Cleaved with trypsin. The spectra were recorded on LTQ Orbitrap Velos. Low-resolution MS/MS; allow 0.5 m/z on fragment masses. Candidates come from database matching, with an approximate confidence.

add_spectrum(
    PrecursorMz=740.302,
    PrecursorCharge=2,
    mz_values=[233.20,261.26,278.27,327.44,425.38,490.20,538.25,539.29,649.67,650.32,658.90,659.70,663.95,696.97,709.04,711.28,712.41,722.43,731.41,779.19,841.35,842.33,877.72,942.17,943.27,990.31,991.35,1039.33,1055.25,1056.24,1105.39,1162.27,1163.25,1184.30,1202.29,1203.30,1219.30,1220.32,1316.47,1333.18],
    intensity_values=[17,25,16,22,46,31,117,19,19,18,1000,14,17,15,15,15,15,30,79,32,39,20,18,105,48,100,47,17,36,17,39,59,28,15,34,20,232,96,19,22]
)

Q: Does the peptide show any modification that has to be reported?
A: Yes, list methylthio (MMTS) blocking on C6.

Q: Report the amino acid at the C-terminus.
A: K (lysine).

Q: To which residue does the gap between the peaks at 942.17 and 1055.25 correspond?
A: A difference of 113.08 is observed; it matches leucine or isoleucine (L/I), residue mass 113.08.

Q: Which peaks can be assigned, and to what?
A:
* 425.38 = y3 +FMK
* 538.25 = y4 +I
* 841.35 = y7 +TSD
* 990.31 = y8 +C(mmts)
* 1105.39 = y9 +D
* 1162.27 = y10 +G
* 1219.30 = y11 +G
* 658.90 = y12 2+ +P
* 490.20 = b5
* 942.17 = b9
* 1055.25 = b10 +I
* 1333.18 = b12 +FM
* 731.41 = p-H2O 2+
* 539.29 = y4 isotope
* 842.33 = y7 isotope
* 943.27 = b9 isotope
* 991.35 = y8 isotope
* 1056.24 = b10 isotope
* 1163.25 = y10 isotope
* 1220.32 = y11 isotope

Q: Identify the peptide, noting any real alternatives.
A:
1. YPGGDC(mmts)TSDIFMK	confident, 99%

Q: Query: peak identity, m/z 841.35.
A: It is y7 at m/z 841.35: the last 7 residues (TSDIFMK), charge 1+.

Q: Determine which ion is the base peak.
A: Ion y12 2+ is the peak at m/z 658.90: the last 12 residues (PGGDCTSDIFMK), charge 2+.

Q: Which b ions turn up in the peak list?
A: b5, b9, b10 and b12.